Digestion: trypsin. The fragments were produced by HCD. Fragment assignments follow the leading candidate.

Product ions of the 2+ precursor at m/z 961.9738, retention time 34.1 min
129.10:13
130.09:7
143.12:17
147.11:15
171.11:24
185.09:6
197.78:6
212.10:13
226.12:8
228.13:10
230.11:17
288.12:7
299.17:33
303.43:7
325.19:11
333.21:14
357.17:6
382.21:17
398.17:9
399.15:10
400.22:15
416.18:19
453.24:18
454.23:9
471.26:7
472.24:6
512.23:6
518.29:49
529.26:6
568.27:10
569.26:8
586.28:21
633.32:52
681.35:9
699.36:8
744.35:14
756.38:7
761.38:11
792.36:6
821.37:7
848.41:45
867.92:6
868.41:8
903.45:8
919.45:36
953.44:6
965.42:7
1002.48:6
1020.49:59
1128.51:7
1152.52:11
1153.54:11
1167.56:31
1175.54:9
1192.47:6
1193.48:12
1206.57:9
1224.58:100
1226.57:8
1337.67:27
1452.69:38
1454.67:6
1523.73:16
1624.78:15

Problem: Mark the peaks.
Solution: y(1)-H2O at 129.10 | y(1)-NH3 at 130.09 | a(2) at 143.12 | y(1) at 147.11 | b(2) at 171.11 | int(QT-H2O) at 212.10 | int(VQ) at 228.13 | int(QT) at 230.11 | int(TAD) at 288.12 | b(3) at 299.17 | y(3) at 333.21 | int(ADLG) at 357.17 | b(4)-H2O at 382.21 | b(4) at 400.22 | int(QTAD) at 416.18 | b(5)-H2O at 453.24 | b(5) at 471.26 | y(5) at 518.29 | b(6)-H2O at 568.27 | b(6)-NH3 at 569.26 | b(6) at 586.28 | y(6) at 633.32 | b(7)-H2O at 681.35 | b(7) at 699.36 | y(7)-NH3 at 744.35 | y(7) at 761.38 | y(8) at 848.41 | y(17)-H2O++ at 867.92 | y(17)-NH3++ at 868.41 | b(9) at 903.45 | y(9) at 919.45 | y(10)-H2O at 1002.48 | y(10) at 1020.49 | y(11) at 1167.56 | y(12)-H2O at 1206.57 | y(12) at 1224.58 | y(13) at 1337.67 | y(14) at 1452.69 | y(15) at 1523.73 | y(16) at 1624.78

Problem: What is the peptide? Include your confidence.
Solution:
  AVQTADLGFTASQN[Deamidated]GQSVK - 99%

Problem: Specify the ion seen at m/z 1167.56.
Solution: m/z 1167.56 is due to y(11), that is, the last 11 residues (FTASQNGQSVK), charge 1+.

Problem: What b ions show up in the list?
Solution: b2, b3, b4, b5, b6, b7 and b9.

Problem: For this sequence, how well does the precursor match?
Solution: A theoretical m/z of 961.9763 puts the error at -2.6 ppm.